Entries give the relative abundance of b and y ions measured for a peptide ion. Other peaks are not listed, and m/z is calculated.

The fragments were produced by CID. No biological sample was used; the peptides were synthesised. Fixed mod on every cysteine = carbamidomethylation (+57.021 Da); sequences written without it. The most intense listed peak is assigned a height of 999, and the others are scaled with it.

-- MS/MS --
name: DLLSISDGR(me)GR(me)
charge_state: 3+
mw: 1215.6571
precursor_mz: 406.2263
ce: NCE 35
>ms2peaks
494.780,999 = y9++
438.238,629 = y8++
229.118,280 = b2+
394.722,180 = y7++
342.202,150 = b3+
338.180,100 = y6++
486.261,100 = b9++
551.322,50 = y10++
237.151,40 = y4++
429.234,40 = b4+
294.664,20 = y5++
189.135,10 = y1+
542.318,10 = b5+

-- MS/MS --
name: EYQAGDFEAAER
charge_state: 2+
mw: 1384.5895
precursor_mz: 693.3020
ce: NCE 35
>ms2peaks
894.395,999 = y8+
965.432,739 = y9+
722.347,480 = y6+
446.236,420 = y4+
547.249,380 = y10++
575.278,300 = y5+
375.199,260 = y3+
837.374,250 = y7+
304.162,140 = y2+
492.209,120 = b4+
1093.491,110 = y10+
421.172,100 = b3+
447.701,80 = y8++
664.257,70 = b6+
940.368,60 = b8+
293.113,40 = b2+
549.230,40 = b5+
811.326,40 = b7+
1011.405,40 = b9+
1082.443,40 = b10+
1211.485,30 = b11+
628.781,20 = y11++

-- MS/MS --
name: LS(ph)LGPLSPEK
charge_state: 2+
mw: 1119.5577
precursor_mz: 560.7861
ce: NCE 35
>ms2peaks
460.240,999 = y4+
373.208,769 = y3+
727.398,629 = y7+
670.377,500 = y6+
840.483,440 = y8+
281.090,190 = b2+
451.195,190 = b4+
420.745,110 = y8++
335.692,80 = y6++
661.332,80 = b6+
748.364,80 = b7+
974.459,80 = b9+
1007.481,80 = y9+
364.203,70 = y7++
394.174,60 = b3+
548.248,40 = b5+
276.155,20 = y2+
573.324,10 = y5+
845.417,10 = b8+

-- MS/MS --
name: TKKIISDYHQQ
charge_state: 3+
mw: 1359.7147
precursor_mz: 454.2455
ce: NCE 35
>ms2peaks
445.704,999 = y7++
607.830,896 = b10++
543.801,779 = b9++
566.293,573 = y9++
412.194,455 = y3+
393.740,397 = b7++
575.257,353 = y4+
777.316,220 = y6+
292.710,191 = b5++
690.284,176 = y5+
147.076,147 = y1+
471.329,147 = b4+
389.162,118 = y6++
630.341,118 = y10++
584.413,103 = b5+
275.135,88 = y2+
336.226,88 = b6++
230.150,73 = b2+
358.245,59 = b3+
786.472,59 = b7+
345.646,29 = y5++
475.271,29 = b8++
502.246,29 = y8++
671.445,29 = b6+
890.400,29 = y7+
288.132,15 = y4++
1003.484,15 = y8+

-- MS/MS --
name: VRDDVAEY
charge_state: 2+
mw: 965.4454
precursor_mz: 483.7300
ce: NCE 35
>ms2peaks
785.379,999 = b7+
182.081,490 = y1+
656.336,340 = b6+
293.153,230 = b5++
393.193,180 = b7++
585.299,140 = b5+
311.124,110 = y2+
382.161,60 = y3+
328.672,20 = b6++